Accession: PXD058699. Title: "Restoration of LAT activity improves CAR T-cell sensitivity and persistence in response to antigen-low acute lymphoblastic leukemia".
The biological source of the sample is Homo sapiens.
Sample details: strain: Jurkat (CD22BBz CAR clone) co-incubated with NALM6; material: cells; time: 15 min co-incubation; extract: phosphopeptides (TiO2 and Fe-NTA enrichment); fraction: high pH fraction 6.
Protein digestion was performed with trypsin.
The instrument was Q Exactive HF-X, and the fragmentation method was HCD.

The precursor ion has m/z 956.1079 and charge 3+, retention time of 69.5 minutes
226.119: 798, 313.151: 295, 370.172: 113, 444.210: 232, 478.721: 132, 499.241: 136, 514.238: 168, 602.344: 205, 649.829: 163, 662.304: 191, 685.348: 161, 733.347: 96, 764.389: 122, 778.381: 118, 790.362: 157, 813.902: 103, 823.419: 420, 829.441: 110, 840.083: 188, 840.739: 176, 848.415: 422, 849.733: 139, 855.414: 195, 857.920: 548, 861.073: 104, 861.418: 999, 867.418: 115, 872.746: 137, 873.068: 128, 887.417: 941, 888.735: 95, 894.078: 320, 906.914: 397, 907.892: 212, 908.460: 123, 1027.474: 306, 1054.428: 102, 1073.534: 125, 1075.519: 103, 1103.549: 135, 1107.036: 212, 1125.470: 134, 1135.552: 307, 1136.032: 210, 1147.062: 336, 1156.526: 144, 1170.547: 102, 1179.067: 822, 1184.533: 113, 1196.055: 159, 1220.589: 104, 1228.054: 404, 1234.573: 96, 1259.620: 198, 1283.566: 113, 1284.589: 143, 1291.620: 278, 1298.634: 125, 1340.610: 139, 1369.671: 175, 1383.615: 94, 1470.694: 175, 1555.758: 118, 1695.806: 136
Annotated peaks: 499.241 [y5], 662.304 [y6], 733.347 [y7], 790.362 [y8], 887.417 [y9], 444.210 [y9^2+], 1054.428 [y10], 1125.470 [y11], 1228.054 [y23^2+], 1340.610 [y25^2+], 894.078 [y25^3+], 1555.758 [b15], 778.381 [b15^2+], 1184.533 [b22^2+], 823.419 [y9-CH4SO], 478.721 [y10-H3PO4^2+], 1027.474 [y11-H3PO4], 514.238 [y11-H3PO4^2+], 1284.589 [y13-H3PO4], 1107.036 [y21-H3PO4^2+], 1179.067 [y23-H3PO4^2+], 1196.055 [y23-CH4SO^2+], 1283.566 [y24-NH3^2+], 1291.620 [y25-H3PO4^2+], 1135.552 [b22-H3PO4^2+], 226.119 [internal-PGA], 313.151 [internal-PQS], 370.172 [internal-PQSG]
Rank 1: SVPQSGPTVR[Label:13C(6)]PQEDAWAS[Phospho]PGAYGM[Oxidation]GGR[Label:13C(6)] [0.90]
Mods: a heavy SILAC label on R10, phosphorylation on S18, oxidation on M24 and a heavy SILAC label on R27
Chemical formula: C106[13C]12H181N36O43PS
Bond coverage: 10 of 26
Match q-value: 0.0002
Neutral mass: 2865.302 Da
Stretches of unproven order: S1-V2, P3-Q4, S5-A15, G23-R27